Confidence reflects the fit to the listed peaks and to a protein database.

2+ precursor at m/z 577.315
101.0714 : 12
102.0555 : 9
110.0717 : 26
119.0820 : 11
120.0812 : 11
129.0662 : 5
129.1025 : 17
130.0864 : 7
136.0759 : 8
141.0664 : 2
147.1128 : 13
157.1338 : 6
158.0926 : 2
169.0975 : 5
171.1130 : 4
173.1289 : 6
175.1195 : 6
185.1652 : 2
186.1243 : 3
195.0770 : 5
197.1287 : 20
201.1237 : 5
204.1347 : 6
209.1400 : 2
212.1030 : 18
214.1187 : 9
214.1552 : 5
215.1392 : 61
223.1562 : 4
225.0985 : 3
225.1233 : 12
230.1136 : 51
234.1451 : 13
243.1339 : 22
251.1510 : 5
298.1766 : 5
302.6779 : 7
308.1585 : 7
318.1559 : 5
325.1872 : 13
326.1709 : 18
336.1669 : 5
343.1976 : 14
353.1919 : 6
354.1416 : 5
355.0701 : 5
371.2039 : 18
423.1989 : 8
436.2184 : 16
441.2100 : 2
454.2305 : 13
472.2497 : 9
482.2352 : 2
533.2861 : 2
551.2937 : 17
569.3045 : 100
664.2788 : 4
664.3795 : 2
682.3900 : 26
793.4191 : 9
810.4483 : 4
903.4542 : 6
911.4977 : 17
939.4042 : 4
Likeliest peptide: ELTQIPTHSK (confidence 99%)
Calculated mass: 1152.6139 Da
Backbone bonds with an ion: 7 of 9
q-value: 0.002
Neutral mass: 1152.615 Da
Fragment annotation:
101.0714: imm. Q
102.0555: a(1)
110.0717: imm. H
129.1025: y(1)-H2O
130.0864: y(1)-NH3
147.1128: y(1)
212.1030: int TQ-H2O
215.1392: a(2)
225.0985: int HS
225.1233: b(2)-H2O
230.1136: int TQ
234.1451: y(2)
243.1339: b(2)
318.1559: int PTH-H2O
325.1872: int LTQ-H2O
326.1709: b(3)-H2O
336.1669: int PTH
343.1976: int LTQ
353.1919: y(3)-H2O
371.2039: y(3)
423.1989: int PTHS
454.2305: b(4)-H2O
472.2497: y(4)
551.2937: y(5)-H2O
569.3045: y(5)
793.4191: y(7)-NH3
810.4483: y(7)
903.4542: b(8)-NH3
911.4977: y(8)

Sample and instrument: Recorded for this sample: organism: mouse gut metagenome; material: faeces. Proteins were subjected to digestion with trypsin. How were the spectra acquired? On Q Exactive HF, using HCD.